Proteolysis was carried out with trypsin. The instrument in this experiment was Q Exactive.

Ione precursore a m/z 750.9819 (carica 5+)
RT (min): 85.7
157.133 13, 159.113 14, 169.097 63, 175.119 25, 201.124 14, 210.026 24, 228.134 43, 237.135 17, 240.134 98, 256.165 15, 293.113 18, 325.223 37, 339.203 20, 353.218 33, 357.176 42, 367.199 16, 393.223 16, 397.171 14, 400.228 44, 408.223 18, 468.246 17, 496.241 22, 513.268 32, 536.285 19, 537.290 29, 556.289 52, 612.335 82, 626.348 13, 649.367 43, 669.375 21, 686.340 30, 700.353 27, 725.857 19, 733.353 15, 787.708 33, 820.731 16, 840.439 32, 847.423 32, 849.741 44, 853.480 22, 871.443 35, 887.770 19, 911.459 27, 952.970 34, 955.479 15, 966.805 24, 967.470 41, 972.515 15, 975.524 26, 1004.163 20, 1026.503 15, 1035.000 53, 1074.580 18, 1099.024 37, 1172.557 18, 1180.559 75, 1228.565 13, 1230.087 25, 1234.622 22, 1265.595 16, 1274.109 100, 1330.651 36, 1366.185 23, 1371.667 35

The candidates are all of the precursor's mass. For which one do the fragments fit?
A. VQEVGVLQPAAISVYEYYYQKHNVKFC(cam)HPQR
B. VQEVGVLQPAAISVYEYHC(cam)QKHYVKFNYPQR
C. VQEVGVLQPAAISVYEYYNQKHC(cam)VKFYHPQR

Result: C, VQEVGVLQPAAISVYEYYNQKHC(cam)VKFYHPQR. Number of matched b and y ions: 15 for A, 12 for B and 21 for C.

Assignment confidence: near certain, 99%
Assignments: int. PA at 169.097, y1 at 175.119, int. IS at 201.124, b2 at 228.134, int. PAA at 240.134, int. VGV at 256.165, int. YE at 293.113, int. LQP at 339.203, int. PAAI at 353.218, b3 at 357.176, y3 at 400.228, b5-NH3 at 496.241, b5 at 513.268, y4 at 537.290, b6 at 612.335, y10(2+) at 686.340, y5 at 700.353, y6 at 847.423, b8 at 853.480, y13(2+) at 871.443, y14(2+) at 952.970, y23(3+) at 966.805, y7 at 975.524, y8 at 1074.580, y16(2+) at 1099.024, y17(2+) at 1180.559, y18(2+) at 1230.087, y9 at 1234.622, b23-NH3(2+) at 1330.651, y10 at 1371.667